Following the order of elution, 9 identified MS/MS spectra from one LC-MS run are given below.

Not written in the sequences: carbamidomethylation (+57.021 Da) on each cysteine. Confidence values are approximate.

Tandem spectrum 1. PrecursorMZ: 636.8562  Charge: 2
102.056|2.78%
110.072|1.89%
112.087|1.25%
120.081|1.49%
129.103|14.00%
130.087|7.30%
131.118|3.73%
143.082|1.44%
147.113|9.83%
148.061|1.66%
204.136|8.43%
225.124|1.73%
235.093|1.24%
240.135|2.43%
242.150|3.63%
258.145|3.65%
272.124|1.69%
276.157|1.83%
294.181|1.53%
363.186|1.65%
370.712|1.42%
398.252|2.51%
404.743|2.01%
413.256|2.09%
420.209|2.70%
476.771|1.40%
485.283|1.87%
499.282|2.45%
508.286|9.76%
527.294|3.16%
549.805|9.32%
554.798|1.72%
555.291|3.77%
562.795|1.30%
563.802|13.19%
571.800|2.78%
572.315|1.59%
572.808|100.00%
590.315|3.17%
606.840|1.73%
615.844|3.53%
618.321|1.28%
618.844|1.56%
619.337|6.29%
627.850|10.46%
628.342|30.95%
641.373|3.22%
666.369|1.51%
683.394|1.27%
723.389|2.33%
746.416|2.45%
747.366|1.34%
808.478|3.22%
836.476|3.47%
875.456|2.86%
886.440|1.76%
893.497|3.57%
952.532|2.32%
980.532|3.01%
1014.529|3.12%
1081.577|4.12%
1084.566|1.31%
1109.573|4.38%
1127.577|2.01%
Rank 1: LQRERGLGSEK [0.99]
Precursor error: +2.6 ppm; Species: Mus musculus; Residues the ladder does not order: L1-Q2
Ions assigned: {"imm. E": 102.056, "imm. R-NH3": 112.087, "y1-H2O": 129.103, "y1-NH3": 130.087, "y1": 147.113, "b2-NH3": 225.124, "b2": 242.150, "y2-H2O": 258.145, "y2": 276.157, "y3": 363.186, "b6++": 370.712, "b3": 398.252, "y4": 420.209, "b9++": 499.282, "b4": 527.294, "b10-H2O++": 554.798, "b10-NH3++": 555.291, "b10++": 563.802, "y10-NH3++": 571.800, "y6": 590.315, "parent-H2O++": 627.850, "parent-NH3++": 628.342, "b5-NH3": 666.369, "b5": 683.394, "b6-NH3": 723.389, "y7": 746.416, "b7-NH3": 836.476, "y8": 875.456, "b8-NH3": 893.497, "b9-NH3": 980.532, "y9-NH3": 1014.529, "b10-NH3": 1109.573}

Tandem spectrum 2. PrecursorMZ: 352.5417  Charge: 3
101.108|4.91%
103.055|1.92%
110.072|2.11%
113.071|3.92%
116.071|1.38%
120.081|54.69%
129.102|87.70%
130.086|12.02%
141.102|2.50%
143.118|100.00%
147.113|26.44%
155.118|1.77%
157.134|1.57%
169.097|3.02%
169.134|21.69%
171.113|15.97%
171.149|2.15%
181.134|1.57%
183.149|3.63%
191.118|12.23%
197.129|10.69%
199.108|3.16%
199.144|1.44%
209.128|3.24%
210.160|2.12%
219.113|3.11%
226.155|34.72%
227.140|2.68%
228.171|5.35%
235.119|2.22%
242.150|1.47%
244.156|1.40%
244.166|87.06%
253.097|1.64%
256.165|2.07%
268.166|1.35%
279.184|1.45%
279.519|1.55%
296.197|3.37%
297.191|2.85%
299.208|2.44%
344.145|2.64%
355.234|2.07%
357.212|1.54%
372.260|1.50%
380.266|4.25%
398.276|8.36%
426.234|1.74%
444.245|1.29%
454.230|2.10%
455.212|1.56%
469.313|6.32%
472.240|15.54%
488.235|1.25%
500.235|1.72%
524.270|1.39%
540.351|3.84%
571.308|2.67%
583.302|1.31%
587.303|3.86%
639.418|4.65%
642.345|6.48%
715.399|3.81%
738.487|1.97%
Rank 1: GLAVKVEDPK [0.99]
Precursor error: +1.0 ppm; Species: Mus musculus; Residues the ladder does not order: G1-L2, E7-D8
Ions assigned: {"imm. K": 101.108, "y1-H2O": 129.102, "y1-NH3": 130.086, "a2": 143.118, "y1": 147.113, "b2": 171.113, "b5-H2O++": 226.155, "y2-NH3": 227.140, "int(VK)": 228.171, "b3": 242.150, "y2": 244.166, "int(AVK)": 299.208, "int(VED)": 344.145, "int(KVE)": 357.212, "int(AVKV)": 398.276, "b5": 469.313, "int(KVED)": 472.240, "y4": 488.235, "y5": 587.303, "y6": 715.399}

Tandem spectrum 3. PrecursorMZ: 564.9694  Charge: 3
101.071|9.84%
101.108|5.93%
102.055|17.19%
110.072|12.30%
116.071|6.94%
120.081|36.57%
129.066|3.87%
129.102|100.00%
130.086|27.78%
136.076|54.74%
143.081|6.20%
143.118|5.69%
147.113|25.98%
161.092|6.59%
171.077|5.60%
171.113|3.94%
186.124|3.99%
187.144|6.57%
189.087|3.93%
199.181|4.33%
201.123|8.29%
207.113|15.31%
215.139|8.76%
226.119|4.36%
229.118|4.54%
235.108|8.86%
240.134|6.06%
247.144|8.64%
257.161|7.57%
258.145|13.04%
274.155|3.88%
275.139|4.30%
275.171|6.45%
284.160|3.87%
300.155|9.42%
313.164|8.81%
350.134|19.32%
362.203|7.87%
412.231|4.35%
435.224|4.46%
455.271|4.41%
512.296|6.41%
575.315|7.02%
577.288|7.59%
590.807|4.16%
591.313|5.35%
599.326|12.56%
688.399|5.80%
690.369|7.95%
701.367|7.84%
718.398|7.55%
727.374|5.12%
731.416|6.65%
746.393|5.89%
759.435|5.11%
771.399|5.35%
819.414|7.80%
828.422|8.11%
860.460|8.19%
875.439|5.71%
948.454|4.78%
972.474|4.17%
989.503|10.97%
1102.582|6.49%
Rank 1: KYADLLEESRNVQK [0.99]
Precursor error: +1.3 ppm; Species: Mus musculus; Residues the ladder does not order: K1-Y2, A3-L5, S9-V12
Ions assigned: {"imm. Q": 101.071, "a1": 101.108, "imm. E": 102.055, "y1-H2O": 129.102, "y1-NH3": 130.086, "imm. Y": 136.076, "y1": 147.113, "y2-H2O": 257.161, "y2-NH3": 258.145, "b2-H2O": 274.155, "b2-NH3": 275.139, "y2": 275.171, "int(ADL)": 300.155, "int(YAD)": 350.134, "b5": 591.313, "y10-H2O++": 599.326, "y12++": 701.367, "y6": 731.416, "y7": 860.460, "y8-NH3": 972.474, "y8": 989.503, "y9": 1102.582}

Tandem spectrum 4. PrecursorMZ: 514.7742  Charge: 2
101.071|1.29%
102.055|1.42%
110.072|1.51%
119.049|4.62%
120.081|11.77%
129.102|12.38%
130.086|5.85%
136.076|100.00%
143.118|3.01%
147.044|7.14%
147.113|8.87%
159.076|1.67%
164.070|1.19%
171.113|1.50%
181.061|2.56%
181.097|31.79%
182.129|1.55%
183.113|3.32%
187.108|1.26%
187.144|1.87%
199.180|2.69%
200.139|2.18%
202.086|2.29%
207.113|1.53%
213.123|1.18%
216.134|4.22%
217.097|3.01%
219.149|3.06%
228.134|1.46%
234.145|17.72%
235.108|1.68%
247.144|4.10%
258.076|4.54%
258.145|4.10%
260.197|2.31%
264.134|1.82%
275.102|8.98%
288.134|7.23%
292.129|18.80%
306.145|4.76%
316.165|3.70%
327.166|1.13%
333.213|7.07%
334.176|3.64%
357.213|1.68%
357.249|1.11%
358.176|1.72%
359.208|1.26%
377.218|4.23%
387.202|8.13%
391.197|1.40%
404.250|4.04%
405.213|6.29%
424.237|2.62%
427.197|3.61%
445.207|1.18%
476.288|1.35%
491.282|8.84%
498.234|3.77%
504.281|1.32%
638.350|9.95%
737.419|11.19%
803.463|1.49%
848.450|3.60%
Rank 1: YQVFSAVSK [0.99]
Precursor error: +0.0 ppm; Species: Mus musculus; Residues the ladder does not order: Y1-Q2
Ions assigned: {"imm. Q": 101.071, "imm. F": 120.081, "y1-H2O": 129.102, "y1-NH3": 130.086, "imm. Y": 136.076, "int(AV-CO)": 143.118, "y1": 147.113, "int(SA)": 159.076, "int(AV)": 171.113, "int(VS)": 187.108, "int(QV-CO)": 200.139, "int(FS-CO)": 207.113, "y2-H2O": 216.134, "int(FS-H2O)": 217.097, "int(VF-CO)": 219.149, "int(QV)": 228.134, "y2": 234.145, "int(FS)": 235.108, "int(VF)": 247.144, "int(SAV)": 258.145, "a2": 264.134, "b2-NH3": 275.102, "int(FSA-H2O)": 288.134, "b2": 292.129, "int(FSA)": 306.145, "int(VFS-H2O)": 316.165, "y3": 333.213, "int(VFS)": 334.176, "b3": 391.197, "y4": 404.250, "int(VFSA)": 405.213, "y8-H2O++": 424.237, "y5": 491.282, "y6": 638.350, "y7": 737.419, "y8-NH3": 848.450}

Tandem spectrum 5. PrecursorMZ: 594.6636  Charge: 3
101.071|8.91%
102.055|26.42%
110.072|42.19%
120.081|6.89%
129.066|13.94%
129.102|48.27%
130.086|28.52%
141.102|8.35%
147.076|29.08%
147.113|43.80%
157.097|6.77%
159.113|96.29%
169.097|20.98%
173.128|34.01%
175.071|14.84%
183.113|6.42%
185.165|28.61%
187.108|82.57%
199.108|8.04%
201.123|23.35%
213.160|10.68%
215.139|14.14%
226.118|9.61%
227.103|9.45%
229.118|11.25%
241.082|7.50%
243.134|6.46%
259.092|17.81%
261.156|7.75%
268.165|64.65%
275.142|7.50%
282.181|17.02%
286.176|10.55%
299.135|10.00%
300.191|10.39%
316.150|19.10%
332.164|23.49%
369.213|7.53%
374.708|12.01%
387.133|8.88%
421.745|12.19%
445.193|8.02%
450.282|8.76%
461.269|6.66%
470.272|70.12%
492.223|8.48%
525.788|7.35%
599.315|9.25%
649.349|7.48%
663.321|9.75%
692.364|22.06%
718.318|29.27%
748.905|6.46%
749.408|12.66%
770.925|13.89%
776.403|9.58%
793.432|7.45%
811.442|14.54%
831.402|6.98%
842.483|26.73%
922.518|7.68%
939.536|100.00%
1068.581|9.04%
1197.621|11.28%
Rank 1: VSVISVEEPPQRSAGVK [0.99]
Precursor error: +0.4 ppm; Species: Mus musculus; Residues the ladder does not order: V1-S2, S5-V6, P10-R12, S13-V16
Ions assigned: {"imm. Q": 101.071, "imm. E": 102.055, "int(AG)": 129.066, "y1-H2O": 129.102, "y1-NH3": 130.086, "y1": 147.113, "int(GV)": 157.097, "a2": 159.113, "b2-H2O": 169.097, "int(IS-CO)": 173.128, "int(IS-H2O)": 183.113, "int(VI-CO)": 185.165, "b2": 187.108, "int(EP-CO)": 199.108, "int(IS)": 201.123, "int(VI)": 213.160, "int(PQ)": 226.118, "int(EP)": 227.103, "int(VE)": 229.118, "int(EE-H2O)": 241.082, "int(EE)": 259.092, "b3-H2O": 268.165, "int(SVI-H2O)": 282.181, "b3": 286.176, "int(SVI)": 300.191, "int(SVE)": 316.150, "y8++": 421.745, "int(SVEE)": 445.193, "y5": 461.269, "y9++": 470.272, "y10-H2O++": 525.788, "y11++": 599.315, "y13++": 692.364, "y14++": 748.905, "y8": 842.483, "y9-NH3": 922.518, "y9": 939.536, "y10": 1068.581, "y11": 1197.621}

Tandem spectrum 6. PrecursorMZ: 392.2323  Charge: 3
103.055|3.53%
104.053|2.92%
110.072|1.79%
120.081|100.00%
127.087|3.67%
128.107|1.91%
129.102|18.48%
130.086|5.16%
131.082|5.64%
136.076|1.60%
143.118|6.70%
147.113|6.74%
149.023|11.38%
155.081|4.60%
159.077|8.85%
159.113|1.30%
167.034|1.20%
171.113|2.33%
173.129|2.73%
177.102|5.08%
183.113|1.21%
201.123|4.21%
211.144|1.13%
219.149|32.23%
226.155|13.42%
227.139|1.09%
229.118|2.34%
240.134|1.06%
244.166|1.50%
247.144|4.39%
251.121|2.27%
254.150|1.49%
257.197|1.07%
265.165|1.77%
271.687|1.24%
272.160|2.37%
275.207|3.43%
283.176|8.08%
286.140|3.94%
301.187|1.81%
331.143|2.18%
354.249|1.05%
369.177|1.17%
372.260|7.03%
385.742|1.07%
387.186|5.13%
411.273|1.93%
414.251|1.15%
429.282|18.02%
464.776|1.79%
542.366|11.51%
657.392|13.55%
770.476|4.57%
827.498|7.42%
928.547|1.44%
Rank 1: FVTGLDIGPKK [0.99]
Precursor error: -0.6 ppm; Species: Mus musculus; Residues the ladder does not order: F1-V2
Ions assigned: {"imm. F": 120.081, "int(GP-CO)": 127.087, "y1-H2O": 129.102, "y1-NH3": 130.086, "int(TG-CO)": 131.082, "int(GL-CO)": 143.118, "y1": 147.113, "int(GP)": 155.081, "int(TG)": 159.077, "int(GL)": 171.113, "int(VT-CO)": 173.129, "int(VT-H2O)": 183.113, "int(VT)": 201.123, "a2": 219.149, "int(PK)": 226.155, "int(LD)": 229.118, "b2": 247.144, "int(TGL-H2O)": 254.150, "y2-H2O": 257.197, "y5++": 271.687, "int(TGL)": 272.160, "y2": 275.207, "int(GPK)": 283.176, "int(GLD)": 286.140, "y3-H2O": 354.249, "y3": 372.260, "y7++": 385.742, "int(TGLD)": 387.186, "y4-H2O": 411.273, "y8++": 414.251, "y4": 429.282, "y9++": 464.776, "y5": 542.366, "y6": 657.392, "y7": 770.476, "y8": 827.498, "y9": 928.547}

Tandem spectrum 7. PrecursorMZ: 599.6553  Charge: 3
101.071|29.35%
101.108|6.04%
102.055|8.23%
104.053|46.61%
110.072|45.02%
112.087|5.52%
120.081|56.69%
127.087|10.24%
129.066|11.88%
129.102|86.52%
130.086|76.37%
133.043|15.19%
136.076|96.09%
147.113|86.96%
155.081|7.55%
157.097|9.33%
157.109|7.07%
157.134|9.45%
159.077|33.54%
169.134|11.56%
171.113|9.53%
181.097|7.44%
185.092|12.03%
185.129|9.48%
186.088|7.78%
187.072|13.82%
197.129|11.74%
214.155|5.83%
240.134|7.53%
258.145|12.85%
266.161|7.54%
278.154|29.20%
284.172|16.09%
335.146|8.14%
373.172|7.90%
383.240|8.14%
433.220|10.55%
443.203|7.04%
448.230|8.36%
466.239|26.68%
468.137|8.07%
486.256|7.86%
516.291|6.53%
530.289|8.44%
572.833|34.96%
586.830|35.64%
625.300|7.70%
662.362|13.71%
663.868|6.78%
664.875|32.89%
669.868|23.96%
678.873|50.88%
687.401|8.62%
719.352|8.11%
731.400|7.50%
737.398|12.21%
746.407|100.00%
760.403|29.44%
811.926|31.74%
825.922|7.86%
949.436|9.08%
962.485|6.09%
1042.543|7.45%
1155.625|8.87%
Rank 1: RFEGLTARGAIPSYMK [0.90]
Precursor error: +2.1 ppm; Species: Mus musculus; Residues the ladder does not order: R1-E3, G4-A10, P12-S13
Ions assigned: {"int(GA-CO)": 101.071, "imm. K": 101.108, "imm. E": 102.055, "imm. M": 104.053, "imm. R-NH3": 112.087, "imm. F": 120.081, "int(GA)": 129.066, "y1-H2O": 129.102, "y1-NH3": 130.086, "imm. Y": 136.076, "y1": 147.113, "int(PS-CO)": 157.097, "int(AI-CO)": 157.134, "int(EG-CO)": 159.077, "int(GL)": 171.113, "int(PS)": 185.092, "int(AI)": 185.129, "int(EG)": 187.072, "y2": 278.154, "b3": 433.220, "b9-NH3++": 486.256, "b10++": 530.289, "b11++": 586.830, "y5": 625.300, "b13-H2O++": 669.868, "b13++": 678.873, "b14++": 760.403, "y15-H2O++": 811.926, "b15++": 825.922, "b10-NH3": 1042.543, "b11-NH3": 1155.625}

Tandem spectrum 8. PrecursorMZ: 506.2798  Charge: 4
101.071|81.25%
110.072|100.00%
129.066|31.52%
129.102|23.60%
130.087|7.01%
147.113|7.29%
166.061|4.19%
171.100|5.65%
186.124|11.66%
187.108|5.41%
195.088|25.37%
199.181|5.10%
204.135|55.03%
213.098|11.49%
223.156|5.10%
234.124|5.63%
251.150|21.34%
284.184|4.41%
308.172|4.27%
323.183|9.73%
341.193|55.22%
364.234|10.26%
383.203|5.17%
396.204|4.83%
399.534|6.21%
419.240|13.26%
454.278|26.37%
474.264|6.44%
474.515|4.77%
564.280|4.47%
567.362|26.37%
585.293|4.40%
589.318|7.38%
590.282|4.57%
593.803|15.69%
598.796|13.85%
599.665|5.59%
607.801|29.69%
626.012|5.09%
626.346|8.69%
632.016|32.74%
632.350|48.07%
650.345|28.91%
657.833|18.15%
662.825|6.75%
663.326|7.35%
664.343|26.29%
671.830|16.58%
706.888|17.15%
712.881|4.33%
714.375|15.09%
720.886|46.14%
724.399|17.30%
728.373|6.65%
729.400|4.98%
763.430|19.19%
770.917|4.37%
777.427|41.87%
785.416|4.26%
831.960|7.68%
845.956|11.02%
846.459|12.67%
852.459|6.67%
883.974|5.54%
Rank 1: GAPERILDRCSSILLHGK [0.99]
Precursor error: +3.0 ppm; Species: Mus musculus; Residues the ladder does not order: G1-A2, E4-D8, R9-S12
Ions assigned: {"a2": 101.071, "imm. H": 110.072, "b2": 129.066, "y1-H2O": 129.102, "y1-NH3": 130.087, "y1": 147.113, "y3++": 171.100, "y2-H2O": 186.124, "y2-NH3": 187.108, "int(HG)": 195.088, "y2": 204.135, "int(LH-CO)": 223.156, "int(LH)": 251.150, "y5++": 284.184, "int(LHG)": 308.172, "y3-H2O": 323.183, "y3": 341.193, "int(LLH)": 364.234, "int(PER)": 383.203, "y4": 454.278, "y16++++": 474.264, "y16++++ isotope": 474.515, "y5": 567.362, "y15+++": 599.665, "y16+++": 632.016, "y16+++ isotope": 632.350, "b12-H2O++": 662.825, "b12-H2O++ isotope": 663.326, "b12++": 671.830, "int(PERILD)": 724.399, "b13++": 728.373, "b8": 852.459}

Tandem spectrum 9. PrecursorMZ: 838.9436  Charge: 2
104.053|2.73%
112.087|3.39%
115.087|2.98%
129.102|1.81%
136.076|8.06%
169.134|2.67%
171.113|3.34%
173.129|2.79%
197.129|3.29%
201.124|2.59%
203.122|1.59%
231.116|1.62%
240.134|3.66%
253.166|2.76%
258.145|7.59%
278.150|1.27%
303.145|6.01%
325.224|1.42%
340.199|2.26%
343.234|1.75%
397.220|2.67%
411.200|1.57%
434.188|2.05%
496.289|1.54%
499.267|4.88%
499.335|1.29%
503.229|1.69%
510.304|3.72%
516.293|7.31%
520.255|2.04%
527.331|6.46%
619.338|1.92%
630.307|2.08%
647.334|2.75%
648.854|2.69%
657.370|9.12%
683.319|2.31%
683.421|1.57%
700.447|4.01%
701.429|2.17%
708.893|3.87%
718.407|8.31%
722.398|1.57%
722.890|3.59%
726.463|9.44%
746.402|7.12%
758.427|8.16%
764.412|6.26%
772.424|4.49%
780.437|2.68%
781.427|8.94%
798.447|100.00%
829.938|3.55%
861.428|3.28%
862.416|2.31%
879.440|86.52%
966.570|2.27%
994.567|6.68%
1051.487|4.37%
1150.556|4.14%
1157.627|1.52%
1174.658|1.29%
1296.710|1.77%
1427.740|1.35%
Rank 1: LGSLRVGDPVYRMVD [0.99]
Precursor error: +0.6 ppm; Species: Mus musculus; Residues the ladder does not order: L1-G2, L4-R5, P9-V10
Ions assigned: {"imm. M": 104.053, "imm. R-NH3": 112.087, "imm. Y": 136.076, "int(PV-CO)": 169.134, "b2": 171.113, "int(SL-CO)": 173.129, "int(PV)": 197.129, "int(SL)": 201.124, "int(MV-CO)": 203.122, "int(MV)": 231.116, "b3-H2O": 240.134, "b3": 258.145, "a5": 499.335, "y4-NH3": 503.229, "b5-NH3": 510.304, "int(PVYR)": 516.293, "y4": 520.255, "b5": 527.331, "int(PVYRM)": 647.334, "b12-NH3++": 648.854, "b12++": 657.370, "y5": 683.319, "b7": 683.421, "b13++": 722.890, "int(PVYRMV)": 746.402, "b14++": 772.424, "b8-H2O": 780.437, "b8-NH3": 781.427, "b8": 798.447, "parent-H2O++": 829.938, "y7-H2O": 861.428, "y7-NH3": 862.416, "y7": 879.440, "a10": 966.570, "b10": 994.567, "y9": 1051.487, "y10": 1150.556, "b11": 1157.627, "b12-NH3": 1296.710, "b13-NH3": 1427.740}

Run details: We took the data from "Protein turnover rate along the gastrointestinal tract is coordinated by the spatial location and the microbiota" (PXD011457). Species of origin: Mus musculus. Sample conditions: fraction: SAX fraction pH 11. Cleavage enzyme: trypsin. Fragmentation was carried out by HCD.